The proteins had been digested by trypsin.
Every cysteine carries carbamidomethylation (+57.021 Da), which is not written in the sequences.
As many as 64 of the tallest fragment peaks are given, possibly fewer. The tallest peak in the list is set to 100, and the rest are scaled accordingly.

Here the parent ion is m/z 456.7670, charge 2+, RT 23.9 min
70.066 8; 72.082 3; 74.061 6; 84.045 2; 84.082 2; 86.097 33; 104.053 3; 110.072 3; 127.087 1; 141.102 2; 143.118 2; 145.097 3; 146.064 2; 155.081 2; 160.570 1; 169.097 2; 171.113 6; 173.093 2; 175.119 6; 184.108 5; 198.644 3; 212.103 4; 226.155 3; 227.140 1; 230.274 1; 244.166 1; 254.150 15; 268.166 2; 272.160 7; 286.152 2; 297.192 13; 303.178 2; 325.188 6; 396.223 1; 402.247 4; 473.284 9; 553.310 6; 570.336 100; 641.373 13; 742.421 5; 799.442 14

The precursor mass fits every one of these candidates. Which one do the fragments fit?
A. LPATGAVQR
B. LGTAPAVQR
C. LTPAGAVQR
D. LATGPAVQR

B

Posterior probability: 99%
Assigned peaks: 175.119 is y1 +R | 303.178 is y2 +Q | 402.247 is y3 +V | 473.284 is y4 +A | 570.336 is y5 +P | 641.373 is y6 +A | 742.421 is y7 +T | 799.442 is y8 +G | 171.113 is b2 +LG | 272.160 is b3 +T | 286.152 is y2-NH3 | 553.310 is y5-NH3 | 254.150 is b3-H2O | 325.188 is b4-H2O | 143.118 is a2 | 244.166 is a3 | 141.102 is int. AP-CO | 145.097 is int. TA-CO | 155.081 is int. TA-H2O | 169.097 is int. AP | 173.093 is int. TA | 268.166 is int. PAV | 396.223 is int. PAVQ | 70.066 is imm P | 72.082 is imm V | 74.061 is imm T | 84.045 is imm Q-NH3 | 86.097 is imm L/I